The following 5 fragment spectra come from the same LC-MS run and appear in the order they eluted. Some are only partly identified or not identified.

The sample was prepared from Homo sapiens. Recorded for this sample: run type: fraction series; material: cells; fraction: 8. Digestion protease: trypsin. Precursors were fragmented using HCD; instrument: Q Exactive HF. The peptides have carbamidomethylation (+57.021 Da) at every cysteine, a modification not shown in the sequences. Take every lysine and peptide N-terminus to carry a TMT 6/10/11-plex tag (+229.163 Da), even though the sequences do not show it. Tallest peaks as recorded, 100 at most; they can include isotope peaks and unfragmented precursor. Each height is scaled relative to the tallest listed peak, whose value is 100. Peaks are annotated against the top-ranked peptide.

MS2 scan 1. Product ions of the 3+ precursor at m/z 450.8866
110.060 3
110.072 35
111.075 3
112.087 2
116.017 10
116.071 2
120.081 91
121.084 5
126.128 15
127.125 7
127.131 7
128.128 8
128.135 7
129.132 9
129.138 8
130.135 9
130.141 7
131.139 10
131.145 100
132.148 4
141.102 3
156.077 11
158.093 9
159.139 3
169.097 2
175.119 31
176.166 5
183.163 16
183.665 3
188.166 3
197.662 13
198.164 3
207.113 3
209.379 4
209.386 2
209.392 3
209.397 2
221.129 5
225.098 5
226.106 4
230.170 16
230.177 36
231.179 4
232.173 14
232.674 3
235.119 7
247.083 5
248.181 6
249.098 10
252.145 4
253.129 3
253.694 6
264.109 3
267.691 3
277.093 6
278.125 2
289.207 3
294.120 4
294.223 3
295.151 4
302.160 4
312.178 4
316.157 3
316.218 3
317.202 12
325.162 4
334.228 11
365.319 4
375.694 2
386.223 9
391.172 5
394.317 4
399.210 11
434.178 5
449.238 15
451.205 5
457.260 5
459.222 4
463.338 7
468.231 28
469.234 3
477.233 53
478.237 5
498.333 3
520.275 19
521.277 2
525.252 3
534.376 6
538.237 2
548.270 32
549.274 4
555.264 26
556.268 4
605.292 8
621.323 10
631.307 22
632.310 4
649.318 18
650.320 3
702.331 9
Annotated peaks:
ion	m/z
y1	175.119
y2	312.178
y3	399.210
y4	468.231
y5	555.264
y6	702.331
b1	317.202
b2	477.233
b3	548.270
b4	649.318
y1-17	158.093
y2-17	295.151
y4-17(2+)	226.106
y5-17	538.237
b2-18	459.222
b4-18	631.307
a1	289.207
a2	449.238
a3	520.275
a4	621.323
internal SH	225.098
internal S(-18.01)SH	294.120
immonium H	110.072
immonium R-17	112.087
immonium F	120.081
intact tag	230.170
reporter ion	126.128
reporter ion	127.125
reporter ion	127.131
reporter ion	128.128
reporter ion	128.135
reporter ion	129.132
reporter ion	129.138
reporter ion	130.135
reporter ion	130.141
reporter ion	131.139
reporter ion	131.145
immonium H+i	111.075
immonium F+i	121.084
reporter ion+i	132.148
y4+i	469.234
b2+i	478.237
a3+i	521.277
b3+i	549.274
y5+i	556.268
b4-18+i	632.310
b4+i	650.320
Possible peptides:
#1 SCATFSS(-18.01)SHR (confidence 85%)
#2 something unlisted (confidence 15%)
Bonds covered: 9 of 9; Organism: Homo sapiens; Order taken from the database: none

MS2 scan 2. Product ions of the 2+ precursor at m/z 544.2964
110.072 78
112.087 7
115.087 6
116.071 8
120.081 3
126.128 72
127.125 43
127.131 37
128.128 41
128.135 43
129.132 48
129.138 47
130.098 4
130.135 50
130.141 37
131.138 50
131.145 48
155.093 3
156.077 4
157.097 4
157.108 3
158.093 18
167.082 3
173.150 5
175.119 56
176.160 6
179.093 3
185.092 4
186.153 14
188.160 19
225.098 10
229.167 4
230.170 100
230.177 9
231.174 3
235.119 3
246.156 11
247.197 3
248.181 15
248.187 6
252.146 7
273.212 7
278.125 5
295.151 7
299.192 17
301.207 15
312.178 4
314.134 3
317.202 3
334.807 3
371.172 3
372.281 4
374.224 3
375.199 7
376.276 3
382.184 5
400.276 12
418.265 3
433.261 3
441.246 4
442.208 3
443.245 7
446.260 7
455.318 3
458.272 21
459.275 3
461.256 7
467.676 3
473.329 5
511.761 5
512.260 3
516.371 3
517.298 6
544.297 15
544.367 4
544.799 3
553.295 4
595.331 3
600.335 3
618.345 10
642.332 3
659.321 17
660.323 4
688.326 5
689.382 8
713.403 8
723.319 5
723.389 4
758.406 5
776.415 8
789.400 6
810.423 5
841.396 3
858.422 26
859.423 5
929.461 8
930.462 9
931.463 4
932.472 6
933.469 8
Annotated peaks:
ion	m/z
y1	175.119
y2	312.178
y6	642.332
y7	789.400
b1	299.192
b2	446.260
b3	517.298
b4	618.345
b5	689.382
b6	776.415
y1-18	157.108
y1-17	158.093
y2-17	295.151
y3-17	382.184
b4-18	600.335
b6-18	758.406
a2	418.265
parent(2+)	544.297
immonium H	110.072
immonium R-17	112.087
immonium F	120.081
intact tag	230.170
reporter ion	126.128
reporter ion	127.125
reporter ion	127.131
reporter ion	128.128
reporter ion	128.135
reporter ion	129.132
reporter ion	129.138
reporter ion	130.135
reporter ion	130.141
reporter ion	131.138
reporter ion	131.145
intact tag+i	231.174
parent(2+)+i	544.799
Possible peptides:
#1 S(-18.01)FATASHR (confidence 90%)
Bonds covered: 7 of 7; Organism: Homo sapiens; Order taken from the database: none

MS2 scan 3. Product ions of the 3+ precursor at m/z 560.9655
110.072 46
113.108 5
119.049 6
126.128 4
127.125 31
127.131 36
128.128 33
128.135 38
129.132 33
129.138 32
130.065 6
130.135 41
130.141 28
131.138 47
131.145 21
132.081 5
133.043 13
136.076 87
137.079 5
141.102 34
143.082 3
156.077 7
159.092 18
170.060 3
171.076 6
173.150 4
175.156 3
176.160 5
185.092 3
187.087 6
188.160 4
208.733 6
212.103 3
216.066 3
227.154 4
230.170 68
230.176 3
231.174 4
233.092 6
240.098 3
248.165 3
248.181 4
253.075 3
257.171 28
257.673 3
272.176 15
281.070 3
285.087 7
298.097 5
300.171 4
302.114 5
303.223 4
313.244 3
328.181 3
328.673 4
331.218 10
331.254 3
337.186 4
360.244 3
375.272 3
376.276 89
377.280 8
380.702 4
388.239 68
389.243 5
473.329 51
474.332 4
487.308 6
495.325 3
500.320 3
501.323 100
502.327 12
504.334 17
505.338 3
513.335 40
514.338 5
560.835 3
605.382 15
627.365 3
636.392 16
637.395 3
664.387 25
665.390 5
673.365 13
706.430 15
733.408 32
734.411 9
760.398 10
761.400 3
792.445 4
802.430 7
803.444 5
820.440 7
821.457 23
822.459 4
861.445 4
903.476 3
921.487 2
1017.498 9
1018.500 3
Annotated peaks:
ion	m/z
y1	376.276
y2	513.335
y2(2+)	257.171
y3	673.365
y3(2+)	337.186
y4	760.398
y4(2+)	380.702
y5	861.445
y7	1017.498
b1	331.218
b2	388.239
b3	501.323
b4	664.387
b5	733.408
b6	820.440
b7	921.487
y2-18	495.325
y3-17(2+)	328.673
b6-18	802.430
b7-18	903.476
a1	303.223
a2	360.244
a3	473.329
a4	636.392
a6	792.445
internal YS(-18.01)	233.092
internal CH	298.097
immonium H	110.072
immonium C(cam)	133.043
immonium Y	136.076
intact tag	230.170
reporter ion	126.128
reporter ion	127.125
reporter ion	127.131
reporter ion	128.128
reporter ion	128.135
reporter ion	129.132
reporter ion	129.138
reporter ion	130.135
reporter ion	130.141
reporter ion	131.138
reporter ion	131.145
immonium Y+i	137.079
intact tag+i	231.174
y2(2+)+i	257.673
y1+i	377.280
b2+i	389.243
a3+i	474.332
b3+i	502.327
y2+i	514.338
a4+i	637.395
b4+i	665.390
b5+i	734.411
y4+i	761.400
y7+i	1018.500
Possible peptides:
#1 TGIYS(-18.01)STSCHK (confidence 90%)
Bonds covered: 10 of 10; Organism: Homo sapiens; Order taken from the database: none

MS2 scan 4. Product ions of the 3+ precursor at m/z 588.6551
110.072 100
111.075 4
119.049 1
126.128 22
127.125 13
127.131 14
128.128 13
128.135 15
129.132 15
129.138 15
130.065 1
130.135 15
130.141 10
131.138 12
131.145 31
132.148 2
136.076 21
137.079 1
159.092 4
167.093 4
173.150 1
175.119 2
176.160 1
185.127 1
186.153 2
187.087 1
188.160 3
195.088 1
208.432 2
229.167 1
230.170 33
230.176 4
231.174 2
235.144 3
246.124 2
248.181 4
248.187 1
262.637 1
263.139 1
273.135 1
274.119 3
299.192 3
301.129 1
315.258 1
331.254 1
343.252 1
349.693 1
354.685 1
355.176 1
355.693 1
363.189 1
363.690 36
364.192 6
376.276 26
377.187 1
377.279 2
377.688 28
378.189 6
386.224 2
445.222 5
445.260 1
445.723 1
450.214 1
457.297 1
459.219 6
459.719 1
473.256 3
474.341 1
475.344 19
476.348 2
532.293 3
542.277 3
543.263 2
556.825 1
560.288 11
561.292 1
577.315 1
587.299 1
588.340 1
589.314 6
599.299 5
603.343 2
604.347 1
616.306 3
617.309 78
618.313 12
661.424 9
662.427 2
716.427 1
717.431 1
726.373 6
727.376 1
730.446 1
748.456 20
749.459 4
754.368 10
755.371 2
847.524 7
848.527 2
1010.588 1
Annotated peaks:
ion	m/z
y1	376.276
y2	475.344
y3	661.424
y4	748.456
y5	847.524
y6	1010.588
b1	299.192
b2	386.224
b3	473.256
b4	560.288
b5	617.309
b6	754.368
b6(2+)	377.688
b7(2+)	459.219
y4-18	730.446
b4-18	542.277
b5-18	599.299
b7-18(2+)	450.214
b9-18(2+)	543.263
a3	445.260
a4	532.293
a5	589.314
a6	726.373
internal GH-28	167.093
internal GH	195.088
internal YV-28	235.144
internal SW-28	246.124
internal YV	263.139
internal HY-28	273.135
internal SW	274.119
internal HY	301.129
immonium H	110.072
immonium Y	136.076
immonium W	159.092
intact tag	230.170
reporter ion	126.128
reporter ion	127.125
reporter ion	127.131
reporter ion	128.128
reporter ion	128.135
reporter ion	129.132
reporter ion	129.138
reporter ion	130.135
reporter ion	130.141
reporter ion	131.138
reporter ion	131.145
immonium H+i	111.075
reporter ion+i	132.148
immonium Y+i	137.079
intact tag+i	231.174
y1+i	377.279
b6(2+)+i	378.189
b7(2+)+i	459.719
y2+i	476.348
b4+i	561.292
b5+i	618.313
y3+i	662.427
a6+i	727.376
y4+i	749.459
b6+i	755.371
y5+i	848.527
Possible peptides:
#1 S(-18.01)SSSGHYVSWVK (confidence 55%)
#2 SS(-18.01)SSGHYVSWVK (confidence 15%)
#3 SSS(-18.01)SGHYVSWVK (confidence 10%)
#4 SSSS(-18.01)GHYVSWVK (confidence 10%)
Organism: Homo sapiens

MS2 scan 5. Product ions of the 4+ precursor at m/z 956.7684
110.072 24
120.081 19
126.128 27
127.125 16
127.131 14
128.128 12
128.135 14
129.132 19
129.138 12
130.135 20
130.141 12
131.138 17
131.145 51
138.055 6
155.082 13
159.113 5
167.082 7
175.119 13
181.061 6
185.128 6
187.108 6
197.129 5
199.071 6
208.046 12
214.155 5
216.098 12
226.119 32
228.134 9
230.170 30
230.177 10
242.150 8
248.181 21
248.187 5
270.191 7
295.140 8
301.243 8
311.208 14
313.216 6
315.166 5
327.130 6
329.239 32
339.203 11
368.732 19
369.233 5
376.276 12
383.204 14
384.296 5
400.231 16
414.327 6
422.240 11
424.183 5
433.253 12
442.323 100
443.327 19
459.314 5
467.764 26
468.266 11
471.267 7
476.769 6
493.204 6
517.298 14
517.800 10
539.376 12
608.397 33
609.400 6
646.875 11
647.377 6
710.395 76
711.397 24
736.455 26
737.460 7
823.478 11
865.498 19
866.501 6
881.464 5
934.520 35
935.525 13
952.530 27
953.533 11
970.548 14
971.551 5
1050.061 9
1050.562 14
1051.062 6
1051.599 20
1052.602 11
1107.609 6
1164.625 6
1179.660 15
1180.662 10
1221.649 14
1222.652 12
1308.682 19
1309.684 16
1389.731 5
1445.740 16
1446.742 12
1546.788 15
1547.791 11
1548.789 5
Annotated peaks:
ion	m/z
y1	175.119
y3	400.231
y4	471.267
y7	710.395
y8	823.478
y9	970.548
y10	1107.609
y11	1164.625
y12	1221.649
y13	1308.682
y14	1445.740
y15	1546.788
y21(2+)	1050.061
b1	329.239
b2	442.323
b3	539.376
b4	608.397
b5	736.455
b6	865.498
b7	952.530
b8	1051.599
b9	1179.660
y3-17	383.204
b7-18	934.520
a1	301.243
a2	414.327
internal PG	155.082
internal SV-28	159.113
internal PS(-18.01)	167.082
internal LA	185.128
internal SV	187.108
internal QL-28	214.155
internal SQ	216.098
internal PQ	226.119
internal VQ	228.134
internal QL	242.150
internal PS(-18.01)Q	295.140
internal SVQ	315.166
internal S(-18.01)QE	327.130
internal PGAI	339.203
internal PS(-18.01)QE	424.183
immonium H	110.072
immonium F	120.081
intact tag	230.170
reporter ion	126.128
reporter ion	127.125
reporter ion	127.131
reporter ion	128.128
reporter ion	128.135
reporter ion	129.132
reporter ion	129.138
reporter ion	130.135
reporter ion	130.141
reporter ion	131.138
reporter ion	131.145
b2+i	443.327
b4+i	609.400
y7+i	711.397
b5+i	737.460
b6+i	866.501
b7-18+i	935.525
b7+i	953.533
y9+i	971.551
y21(2+)+i	1050.562
y21(2+)+2i	1051.062
b8+i	1052.602
b9+i	1180.662
y12+i	1222.652
y13+i	1309.684
y14+i	1446.742
y15+i	1547.791
y15+2i	1548.789
Possible peptides:
#1 VIPS(-18.01)QESVQLASQFPGAITLTHSGGHFIPAAAPQR (confidence 90%)
Bonds covered: 22 of 34; Organism: Homo sapiens; Order taken from the database: L10-F14, P15-L20, P29-A31, P33-Q34